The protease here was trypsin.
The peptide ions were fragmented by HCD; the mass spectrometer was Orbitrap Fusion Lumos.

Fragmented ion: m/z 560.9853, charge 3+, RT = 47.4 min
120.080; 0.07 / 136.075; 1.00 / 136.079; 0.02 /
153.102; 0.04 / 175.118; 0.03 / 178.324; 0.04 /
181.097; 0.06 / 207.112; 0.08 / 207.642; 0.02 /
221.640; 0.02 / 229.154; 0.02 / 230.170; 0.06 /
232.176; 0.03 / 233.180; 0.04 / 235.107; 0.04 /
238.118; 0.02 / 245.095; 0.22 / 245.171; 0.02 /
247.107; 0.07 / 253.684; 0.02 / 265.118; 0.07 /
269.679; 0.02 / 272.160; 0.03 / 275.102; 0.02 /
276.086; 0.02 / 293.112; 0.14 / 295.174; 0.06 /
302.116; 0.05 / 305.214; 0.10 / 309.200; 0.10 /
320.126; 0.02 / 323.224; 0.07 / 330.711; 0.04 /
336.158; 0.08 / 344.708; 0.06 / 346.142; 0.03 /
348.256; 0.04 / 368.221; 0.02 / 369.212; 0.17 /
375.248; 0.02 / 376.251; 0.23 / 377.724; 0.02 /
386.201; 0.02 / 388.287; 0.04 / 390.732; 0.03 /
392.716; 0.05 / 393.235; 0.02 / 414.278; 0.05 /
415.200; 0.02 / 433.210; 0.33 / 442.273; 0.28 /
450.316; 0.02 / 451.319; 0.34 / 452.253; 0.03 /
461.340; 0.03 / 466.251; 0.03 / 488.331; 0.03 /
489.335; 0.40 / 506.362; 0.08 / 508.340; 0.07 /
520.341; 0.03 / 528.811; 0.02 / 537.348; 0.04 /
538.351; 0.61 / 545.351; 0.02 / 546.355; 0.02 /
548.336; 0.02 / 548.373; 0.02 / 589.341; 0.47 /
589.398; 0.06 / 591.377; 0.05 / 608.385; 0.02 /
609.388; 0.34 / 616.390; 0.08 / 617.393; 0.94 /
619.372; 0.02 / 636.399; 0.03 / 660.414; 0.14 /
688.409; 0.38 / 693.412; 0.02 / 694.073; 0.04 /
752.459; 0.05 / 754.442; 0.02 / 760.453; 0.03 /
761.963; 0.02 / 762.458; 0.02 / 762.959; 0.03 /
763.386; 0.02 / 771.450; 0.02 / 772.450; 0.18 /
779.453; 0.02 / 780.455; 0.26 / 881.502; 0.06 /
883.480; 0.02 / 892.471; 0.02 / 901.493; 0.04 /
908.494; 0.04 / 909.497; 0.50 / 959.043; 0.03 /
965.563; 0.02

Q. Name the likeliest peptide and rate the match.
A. [TMTpro]-ALQYEYASK[TMTpro] [99%]

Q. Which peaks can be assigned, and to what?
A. {"136.075": "immonium Y", "617.393": "b3", "538.351": "y2", "909.497": "b5", "489.335": "b2", "451.319": "y1", "609.388": "y3", "780.455": "b4", "376.251": "b1", "772.450": "y4", "293.112": "YE internal", "305.214": "cleaved tag", "207.112": "YA-28 internal", "265.118": "YE-28 internal", "881.502": "a5", "589.398": "a3", "752.459": "a4", "591.377": "y3-18", "901.493": "y5", "348.256": "a1", "235.107": "YA internal", "520.341": "y2-18", "461.340": "a2", "275.102": "YE-18 internal", "892.471": "b5-17", "754.442": "y4-18", "883.480": "y5-18", "269.679": "y2^2+", "377.724": "y4-18^2+"}

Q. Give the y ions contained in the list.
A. y1, y2, y3, y4 and y5.

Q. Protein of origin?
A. Inactive hydroxysteroid dehydrogenase-like protein 1 (HSDL1, Q3SXM5), residues 231 to 239.

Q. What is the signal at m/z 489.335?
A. The peak at m/z 489.335 is b2: the first 2 residues (AL), charge 1+.